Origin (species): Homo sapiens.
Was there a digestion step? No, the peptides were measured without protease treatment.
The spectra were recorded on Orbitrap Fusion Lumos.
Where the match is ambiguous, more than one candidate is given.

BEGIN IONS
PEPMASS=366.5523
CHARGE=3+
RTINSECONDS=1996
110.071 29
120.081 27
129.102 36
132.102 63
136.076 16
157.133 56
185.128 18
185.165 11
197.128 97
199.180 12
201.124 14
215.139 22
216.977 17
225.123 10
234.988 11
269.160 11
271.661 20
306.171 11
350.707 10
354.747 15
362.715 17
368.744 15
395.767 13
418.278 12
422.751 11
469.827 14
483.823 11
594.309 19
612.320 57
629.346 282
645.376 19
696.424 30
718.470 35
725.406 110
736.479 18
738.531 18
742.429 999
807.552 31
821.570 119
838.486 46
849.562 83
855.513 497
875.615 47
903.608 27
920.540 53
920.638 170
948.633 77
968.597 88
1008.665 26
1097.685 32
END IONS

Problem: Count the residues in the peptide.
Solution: Residue count: 9.

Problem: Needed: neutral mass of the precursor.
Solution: The expression (m/z − 1.00728) × 3 evaluates to 1096.635 Da.

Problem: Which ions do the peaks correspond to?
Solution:
y1	132.102
y5	645.376
y6	742.429
y7	855.513
y8	968.597
y2-H2O	201.124
y6-NH3	725.406
y6-H2O^2	362.715
y7-NH3	838.486
b2-H2O	225.123
a2	215.139

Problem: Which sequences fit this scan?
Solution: ELLPRRNSL
Confidence: high

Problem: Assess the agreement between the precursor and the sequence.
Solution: Using the theoretical m/z of 366.5524, one obtains an error of -0.2 ppm.